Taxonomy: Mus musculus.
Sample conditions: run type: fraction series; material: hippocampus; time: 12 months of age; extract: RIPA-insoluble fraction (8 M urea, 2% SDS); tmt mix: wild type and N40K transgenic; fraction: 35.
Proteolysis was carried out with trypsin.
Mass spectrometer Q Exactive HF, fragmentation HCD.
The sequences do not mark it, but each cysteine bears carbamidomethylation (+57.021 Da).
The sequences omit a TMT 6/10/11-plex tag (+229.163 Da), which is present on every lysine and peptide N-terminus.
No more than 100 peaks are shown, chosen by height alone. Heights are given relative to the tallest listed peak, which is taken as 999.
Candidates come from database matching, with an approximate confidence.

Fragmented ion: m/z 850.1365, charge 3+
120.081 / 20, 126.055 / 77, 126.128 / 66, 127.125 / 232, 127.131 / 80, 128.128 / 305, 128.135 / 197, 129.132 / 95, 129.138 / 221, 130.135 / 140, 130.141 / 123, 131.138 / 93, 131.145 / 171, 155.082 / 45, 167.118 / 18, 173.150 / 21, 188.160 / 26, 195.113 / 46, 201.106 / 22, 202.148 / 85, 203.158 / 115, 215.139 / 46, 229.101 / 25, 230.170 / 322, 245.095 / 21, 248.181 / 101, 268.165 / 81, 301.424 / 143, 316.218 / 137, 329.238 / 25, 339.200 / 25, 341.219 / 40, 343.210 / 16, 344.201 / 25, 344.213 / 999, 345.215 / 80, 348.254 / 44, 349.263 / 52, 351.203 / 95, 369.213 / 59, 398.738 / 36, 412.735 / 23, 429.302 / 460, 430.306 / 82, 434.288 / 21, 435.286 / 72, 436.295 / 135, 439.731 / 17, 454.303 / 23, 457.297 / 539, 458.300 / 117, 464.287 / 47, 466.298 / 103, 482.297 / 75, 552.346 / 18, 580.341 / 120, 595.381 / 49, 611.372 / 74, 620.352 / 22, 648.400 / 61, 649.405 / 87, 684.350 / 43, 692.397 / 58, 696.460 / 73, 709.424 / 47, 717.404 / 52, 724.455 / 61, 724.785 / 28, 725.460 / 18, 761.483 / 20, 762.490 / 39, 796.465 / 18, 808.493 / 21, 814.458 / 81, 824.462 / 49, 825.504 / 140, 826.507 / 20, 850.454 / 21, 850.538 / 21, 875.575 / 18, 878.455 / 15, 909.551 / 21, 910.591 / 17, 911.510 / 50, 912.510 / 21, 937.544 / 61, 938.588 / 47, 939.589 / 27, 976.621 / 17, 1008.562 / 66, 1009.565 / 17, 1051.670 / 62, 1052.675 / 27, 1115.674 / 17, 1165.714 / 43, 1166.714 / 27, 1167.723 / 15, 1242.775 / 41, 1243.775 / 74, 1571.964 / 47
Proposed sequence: VHNPFLPTPMLPPPPPPPM[+15.9949]AR
Estimated probability: 0.90
PTMs: oxidation on M19 | Precursor mass error: +7.0 ppm | Cleavages seen: 8 of 20 | Residues whose order the peaks leave open: P7-P13, P16-R21
Fragment annotation: y6 = 684.35, y8 = 878.46, y8^2 = 439.73, b1 = 329.24, b2 = 466.30, b3 = 580.34, b4^2 = 339.20, b5 = 824.46, b5^2 = 412.74, b6 = 937.54, y6-CH4SO = 620.35, y7-CH4SO = 717.40, y8-CH4SO = 814.46, y9-CH4SO = 911.51, y10-CH4SO = 1008.56, a3 = 552.35, a5 = 796.47, a6 = 909.55, immonium F = 120.08, tag ion = 230.17, reporter ion = 126.13, reporter ion = 127.13, reporter ion = 127.13, reporter ion = 128.13, reporter ion = 128.14, reporter ion = 129.13, reporter ion = 129.14, reporter ion = 130.14, reporter ion = 130.14, reporter ion = 131.14, reporter ion = 131.15, y9-CH4SO M+1 = 912.51, y10-CH4SO M+1 = 1009.57